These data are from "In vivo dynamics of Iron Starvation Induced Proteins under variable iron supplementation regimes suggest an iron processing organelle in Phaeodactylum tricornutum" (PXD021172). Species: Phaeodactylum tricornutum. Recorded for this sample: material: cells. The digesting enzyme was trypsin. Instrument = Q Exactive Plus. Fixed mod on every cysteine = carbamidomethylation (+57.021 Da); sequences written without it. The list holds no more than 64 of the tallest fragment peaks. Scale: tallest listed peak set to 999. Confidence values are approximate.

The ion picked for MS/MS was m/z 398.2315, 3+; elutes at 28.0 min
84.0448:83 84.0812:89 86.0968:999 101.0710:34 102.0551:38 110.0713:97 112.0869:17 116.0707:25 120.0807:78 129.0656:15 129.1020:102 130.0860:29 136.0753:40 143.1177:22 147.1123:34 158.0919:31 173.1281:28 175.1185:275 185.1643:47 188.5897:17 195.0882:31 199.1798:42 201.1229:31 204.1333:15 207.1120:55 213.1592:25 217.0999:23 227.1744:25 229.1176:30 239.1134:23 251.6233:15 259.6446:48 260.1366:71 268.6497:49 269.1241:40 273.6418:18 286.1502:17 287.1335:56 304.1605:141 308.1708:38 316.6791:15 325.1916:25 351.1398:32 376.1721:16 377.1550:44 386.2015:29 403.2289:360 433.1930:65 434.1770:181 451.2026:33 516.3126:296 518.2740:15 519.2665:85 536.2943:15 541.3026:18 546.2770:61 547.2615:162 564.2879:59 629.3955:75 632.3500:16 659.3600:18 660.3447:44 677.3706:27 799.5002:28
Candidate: QQHGLLLVER, probability 0.99
Modified residues: none
Calculated mass: 1191.6724 Da
Matched intensity: 79%
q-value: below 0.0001
From protein: Plastid lipid-associated protein/fibrillin conserved domain-containing protein (PTTT1_LOCUS54028, A0A8J9SJ76)
Taxon: Phaeodactylum tricornutum
Measured neutral mass: 1191.673 Da
Marked peaks:
84.0448 83 immonium E-H2O
84.0812 89 unassigned
86.0968 999 immonium L/I
101.0710 34 a1
102.0551 38 immonium E
110.0713 97 immonium H
112.0869 17 immonium R-NH3
116.0707 25 unassigned
120.0807 78 unassigned
129.0656 15 unassigned
129.1020 102 unassigned
130.0860 29 unassigned
136.0753 40 unassigned
143.1177 22 unassigned
147.1123 34 unassigned
158.0919 31 y1-NH3
173.1281 28 unassigned
175.1185 275 y1
185.1643 47 int(LV-CO)
188.5897 17 b3-H2O++
195.0882 31 int(HG)
199.1798 42 int(LL-CO)
201.1229 31 int(VE-CO)
204.1333 15 unassigned
207.1120 55 unassigned
213.1592 25 int(LV)
217.0999 23 b4-H2O++
227.1744 25 int(LL)
229.1176 30 int(VE)
239.1134 23 b2-H2O
251.6233 15 unassigned
259.6446 48 unassigned
260.1366 71 unassigned
268.6497 49 unassigned
269.1241 40 unassigned
273.6418 18 b5-H2O++
286.1502 17 y2-H2O
287.1335 56 y2-NH3
304.1605 141 y2
308.1708 38 int(HGL)
316.6791 15 unassigned
325.1916 25 unassigned
351.1398 32 unassigned
376.1721 16 b3-H2O
377.1550 44 b3-NH3
386.2015 29 y3-NH3
403.2289 360 y3
433.1930 65 b4-H2O
434.1770 181 b4-NH3
451.2026 33 b4
516.3126 296 y4
518.2740 15 unassigned
519.2665 85 unassigned
536.2943 15 a5
541.3026 18 unassigned
546.2770 61 b5-H2O
547.2615 162 b5-NH3
564.2879 59 b5
629.3955 75 y5
632.3500 16 unassigned
659.3600 18 b6-H2O
660.3447 44 b6-NH3
677.3706 27 b6
799.5002 28 y7